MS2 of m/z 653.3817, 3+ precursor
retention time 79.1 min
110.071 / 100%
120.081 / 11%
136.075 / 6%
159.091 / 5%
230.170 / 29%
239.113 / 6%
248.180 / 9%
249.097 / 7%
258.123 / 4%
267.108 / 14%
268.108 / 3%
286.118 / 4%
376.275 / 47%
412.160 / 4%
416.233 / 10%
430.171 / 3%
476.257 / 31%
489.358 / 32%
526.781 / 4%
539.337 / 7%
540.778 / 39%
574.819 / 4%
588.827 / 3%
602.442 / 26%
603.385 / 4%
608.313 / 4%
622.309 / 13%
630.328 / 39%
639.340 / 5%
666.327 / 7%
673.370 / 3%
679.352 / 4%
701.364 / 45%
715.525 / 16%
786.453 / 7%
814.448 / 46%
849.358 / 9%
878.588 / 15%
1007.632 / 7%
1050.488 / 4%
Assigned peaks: 376.275 [y_1], 489.358 [y_2], 602.442 [y_3], 715.525 [y_4], 878.588 [y_5], 1007.632 [y_6], 416.233 [b_2], 630.328 [b_4], 701.364 [b_5], 814.448 [b_6], 476.257 [b_7^2+], 540.778 [b_8^2+], 622.309 [b_9^2+], 673.370 [a_5], 786.453 [a_6], 239.113 [internal HE-CO], 249.097 [internal HE-H2O], 267.108 [internal HE], 412.160 [internal HEY-H2O], 430.171 [internal HEY], 110.071 [H immonium], 136.075 [Y immonium], 230.170 [intact tag]
Rank 1: (tmt)-ADVDAIHEYLLLK(tmt) - 99%
Mods: a TMT 6/10/11-plex tag on the N-terminus and a TMT 6/10/11-plex tag on K13 | Chemical formula: C85[13C]8H150N18[15N]2O25 | Calculated mass: 1957.1290 Da | Mass error: -2.9 ppm | Explained intensity: 86% | Bonds covered: 10 of 12 | Organism: Mus musculus | Measured neutral mass: 1957.123 Da | Residues the ladder does not order: A1-D2, V3-D4

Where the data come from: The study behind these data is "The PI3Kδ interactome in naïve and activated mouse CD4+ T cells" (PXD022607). The specimen is from Mus musculus. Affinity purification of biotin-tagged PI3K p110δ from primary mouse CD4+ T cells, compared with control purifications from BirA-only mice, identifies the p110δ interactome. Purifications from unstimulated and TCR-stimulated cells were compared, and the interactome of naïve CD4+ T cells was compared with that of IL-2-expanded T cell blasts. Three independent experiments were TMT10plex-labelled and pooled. The digest was prepared with trypsin. Spectra were acquired by HCD fragmentation; the instrument was Q Exactive Plus.